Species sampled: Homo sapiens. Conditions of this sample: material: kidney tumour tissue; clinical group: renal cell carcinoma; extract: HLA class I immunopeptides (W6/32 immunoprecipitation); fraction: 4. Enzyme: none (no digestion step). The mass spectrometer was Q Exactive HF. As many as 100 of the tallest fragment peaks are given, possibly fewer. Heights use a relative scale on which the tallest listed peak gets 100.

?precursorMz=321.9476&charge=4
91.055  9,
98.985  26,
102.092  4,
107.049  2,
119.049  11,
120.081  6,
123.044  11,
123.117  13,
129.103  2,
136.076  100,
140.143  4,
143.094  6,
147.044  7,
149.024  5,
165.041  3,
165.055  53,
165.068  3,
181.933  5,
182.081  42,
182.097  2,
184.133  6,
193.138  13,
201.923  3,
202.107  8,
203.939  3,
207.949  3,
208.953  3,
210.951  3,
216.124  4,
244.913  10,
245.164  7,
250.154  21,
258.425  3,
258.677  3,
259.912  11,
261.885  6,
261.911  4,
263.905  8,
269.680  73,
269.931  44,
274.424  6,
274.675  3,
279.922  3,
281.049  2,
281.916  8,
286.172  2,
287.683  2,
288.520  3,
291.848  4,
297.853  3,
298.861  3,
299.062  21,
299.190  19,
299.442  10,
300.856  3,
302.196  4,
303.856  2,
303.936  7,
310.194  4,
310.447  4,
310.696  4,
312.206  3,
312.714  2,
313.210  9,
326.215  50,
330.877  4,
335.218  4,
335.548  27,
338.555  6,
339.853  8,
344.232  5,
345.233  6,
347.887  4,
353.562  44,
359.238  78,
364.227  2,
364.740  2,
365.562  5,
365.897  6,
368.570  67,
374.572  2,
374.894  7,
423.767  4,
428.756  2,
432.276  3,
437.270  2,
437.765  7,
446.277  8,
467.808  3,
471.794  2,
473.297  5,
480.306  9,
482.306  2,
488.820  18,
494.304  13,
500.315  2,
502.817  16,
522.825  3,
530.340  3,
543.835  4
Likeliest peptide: RRFRKFLVY (likely)
Observed mass: 1283.761 Da
Assignments:
- 182.081: y1
- 313.210: b2
- 446.277: b6^2+
- 297.853: b6^3+
- 502.817: b7^2+
- 335.548: b7^3+
- 368.570: b8^3+
- 364.227: b5-17^2+
- 437.270: b6-18^2+
- 437.765: b6-17^2+
- 494.304: b7-17^2+
- 543.835: b8-17^2+
- 432.276: internal-FRK
- 120.081: imm. F
- 136.076: imm. Y